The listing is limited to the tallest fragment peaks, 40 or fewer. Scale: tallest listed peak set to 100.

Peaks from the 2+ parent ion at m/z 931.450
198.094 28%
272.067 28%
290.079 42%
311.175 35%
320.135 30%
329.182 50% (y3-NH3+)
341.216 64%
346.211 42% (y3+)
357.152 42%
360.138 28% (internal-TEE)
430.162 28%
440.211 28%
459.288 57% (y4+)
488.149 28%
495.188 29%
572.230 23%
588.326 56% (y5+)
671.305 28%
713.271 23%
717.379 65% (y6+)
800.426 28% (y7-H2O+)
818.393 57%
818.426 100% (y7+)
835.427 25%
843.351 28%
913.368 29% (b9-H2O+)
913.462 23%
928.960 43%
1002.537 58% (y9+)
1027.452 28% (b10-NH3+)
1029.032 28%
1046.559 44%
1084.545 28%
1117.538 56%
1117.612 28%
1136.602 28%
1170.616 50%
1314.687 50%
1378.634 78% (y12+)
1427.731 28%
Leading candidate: AGLNQNM[Oxidation]DAITEELQAK
P(correct): 90%
Cleavages seen: 7 of 16
From protein: Microtubule-actin cross-linking factor 1, isoforms 1/2/3/4 (Macf1, Q9QXZ0)
Order not fixed by the main ion series: A1-Q5, N6-D8, A9-I10, Q15-K17

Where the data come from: Sample from Mus musculus. The study examines how O-GlcNAcylation of the m6A demethylase FTO controls its TRIM21-mediated ubiquitination and degradation and thereby macrophage inflammatory responses in sepsis. Mass spectrometry was used to identify proteins co-immunoprecipitated with FTO from mouse bone marrow-derived macrophages with or without LPS stimulation; this deposit holds one run. Conditions of this sample: material: bone marrow-derived macrophages; treatment: lipopolysaccharide (LPS); extract: anti-FTO immunoprecipitation, SDS-PAGE gel band. The protease here was trypsin. Run on TripleTOF 5600.